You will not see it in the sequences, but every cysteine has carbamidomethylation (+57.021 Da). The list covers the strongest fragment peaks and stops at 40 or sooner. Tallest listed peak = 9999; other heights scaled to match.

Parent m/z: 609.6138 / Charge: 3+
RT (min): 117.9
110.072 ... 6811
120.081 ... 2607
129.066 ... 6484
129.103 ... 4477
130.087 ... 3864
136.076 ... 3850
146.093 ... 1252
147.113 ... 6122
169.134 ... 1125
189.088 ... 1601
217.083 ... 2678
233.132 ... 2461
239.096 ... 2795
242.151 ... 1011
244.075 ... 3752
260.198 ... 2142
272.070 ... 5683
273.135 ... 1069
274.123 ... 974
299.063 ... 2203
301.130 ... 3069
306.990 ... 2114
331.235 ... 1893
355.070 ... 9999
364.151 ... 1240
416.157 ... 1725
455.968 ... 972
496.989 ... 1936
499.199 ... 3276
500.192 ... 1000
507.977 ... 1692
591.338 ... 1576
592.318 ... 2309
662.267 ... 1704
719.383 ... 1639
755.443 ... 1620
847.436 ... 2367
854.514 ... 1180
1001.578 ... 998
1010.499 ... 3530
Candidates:
1) QCLDYHYQEMQALK, 90%
Modifications: only the fixed ones | Molecular formula: C79H119N21O25S2 | Calculated mass: 1825.8127 Da | Error: +3.7 ppm | Intensity explained: 45% | Backbone bonds with an ion: 6 of 13 | Protein's organism: Homo sapiens | Residues the ladder does not order: Q1-H6, E9-Q11
Labelled peaks: H immonium = 110.072, y(1) = 147.113, b(2)-NH3 = 272.070, y(1)-H2O = 129.103, y(1)-NH3 = 130.087, Y immonium = 136.076, y(8) = 1010.499, b(4)-H2O = 499.199, y(7) = 847.436, y(2) = 260.198, y(3) = 331.235, int(DYH) = 416.157, b(5)-H2O = 662.267, y(6) = 719.383

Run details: The sample under study is from Homo sapiens. Sample details: strain: HEK293T; material: cells; method: Q Exactive, data-dependent MS/MS. Cleavage enzyme: trypsin. Dissociation method: HCD.